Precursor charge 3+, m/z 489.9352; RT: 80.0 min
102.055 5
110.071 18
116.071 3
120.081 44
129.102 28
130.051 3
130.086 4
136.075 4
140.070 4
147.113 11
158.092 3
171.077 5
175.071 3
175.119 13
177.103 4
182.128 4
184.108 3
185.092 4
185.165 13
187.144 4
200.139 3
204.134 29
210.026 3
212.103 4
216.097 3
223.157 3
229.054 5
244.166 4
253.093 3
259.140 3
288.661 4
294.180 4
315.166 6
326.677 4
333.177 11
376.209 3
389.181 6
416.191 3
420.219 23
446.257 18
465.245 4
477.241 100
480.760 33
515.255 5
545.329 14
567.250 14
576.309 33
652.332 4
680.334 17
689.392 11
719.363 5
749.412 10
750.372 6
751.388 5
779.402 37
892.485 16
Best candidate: SQVHDIVLVGGSTR, 0.99
Modifications: none | Precursor mass error: -0.3 ppm | From protein: Heat shock protein hsp-1 (hsp-1, P09446) | Residues: 330-343 | Species: Caenorhabditis elegans | Precursor neutral mass: 1466.784 Da | Stretches of unproven order: S1-Q2, H4-D5, G11-T13
Fragment ions:
175.119,y1
420.219,y4
477.241,y5
576.309,y6
288.661,y6(2+)
689.392,y7
216.097,b2
315.166,b3
567.250,b5
680.334,b6
779.402,b7
892.485,b8
158.092,y1-NH3
259.140,y2-NH3
253.093,int HD
465.245,int VHDI
110.071,H immonium

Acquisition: Sample: Caenorhabditis elegans. Experimental condition: material: whole animals, neuronal proteins labelled by TurboID; genotype: pkc-1(nj3) loss of function; pan-neuronal TurboID; time: young adult; extract: streptavidin-enriched proteins, total peptides. Peptides were produced with trypsin as the protease. MS instrument: Q Exactive HF | fragmentation: HCD.